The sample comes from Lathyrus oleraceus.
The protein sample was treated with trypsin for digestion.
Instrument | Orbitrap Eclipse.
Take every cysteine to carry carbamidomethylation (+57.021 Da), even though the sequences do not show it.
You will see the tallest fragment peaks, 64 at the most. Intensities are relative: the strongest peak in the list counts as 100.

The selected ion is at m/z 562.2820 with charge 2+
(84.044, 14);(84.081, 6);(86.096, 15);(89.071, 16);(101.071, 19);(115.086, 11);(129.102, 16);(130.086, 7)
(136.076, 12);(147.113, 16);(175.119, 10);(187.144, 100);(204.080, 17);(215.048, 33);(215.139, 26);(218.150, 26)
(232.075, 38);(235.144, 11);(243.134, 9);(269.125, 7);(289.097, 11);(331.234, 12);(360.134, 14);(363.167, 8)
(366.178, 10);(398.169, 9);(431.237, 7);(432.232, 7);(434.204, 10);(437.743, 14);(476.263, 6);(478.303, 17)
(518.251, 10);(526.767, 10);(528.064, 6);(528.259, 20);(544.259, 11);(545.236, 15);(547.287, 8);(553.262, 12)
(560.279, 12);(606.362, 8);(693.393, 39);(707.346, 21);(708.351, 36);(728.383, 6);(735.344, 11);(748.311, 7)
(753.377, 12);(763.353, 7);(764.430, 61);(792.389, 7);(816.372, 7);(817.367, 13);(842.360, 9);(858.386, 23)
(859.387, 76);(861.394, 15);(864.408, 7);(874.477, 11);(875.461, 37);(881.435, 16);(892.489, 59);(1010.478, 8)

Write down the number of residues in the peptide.
10 amino acid residues.

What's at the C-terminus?
Residue: lysine (K).

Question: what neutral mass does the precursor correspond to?
Evaluating 2 × (m/z − 1.00728) gives 1122.549 Da.

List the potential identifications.
1) ACQASQFIAK [99%]

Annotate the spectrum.
147.113 y1
218.150 y2
331.234 y3
478.303 y4
606.362 y5
693.393 y6
764.430 y7
892.489 y8
526.767 y9(2+)
232.075 b2
360.134 b3
129.102 y1-18
130.086 y1-17
874.477 y8-18
875.461 y8-17
437.743 y8-18(2+)
518.251 y9-17(2+)
204.080 a2
363.167 internal SQF
434.204 internal ASQF
84.044 imm(Q-17)
84.081 imm(K-17)
86.096 imm(L/I)
101.071 imm(Q)

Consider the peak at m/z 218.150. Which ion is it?
The ion y2 accounts for m/z 218.150: the last 2 residues (AK), charge 1+.

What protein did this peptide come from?
Mitochondrial ATP synthase subunit G protein (KIW84_070560, A0A9D4ZTR7, Pisum sativum), residues 12 to 21.

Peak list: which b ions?
b2 and b3.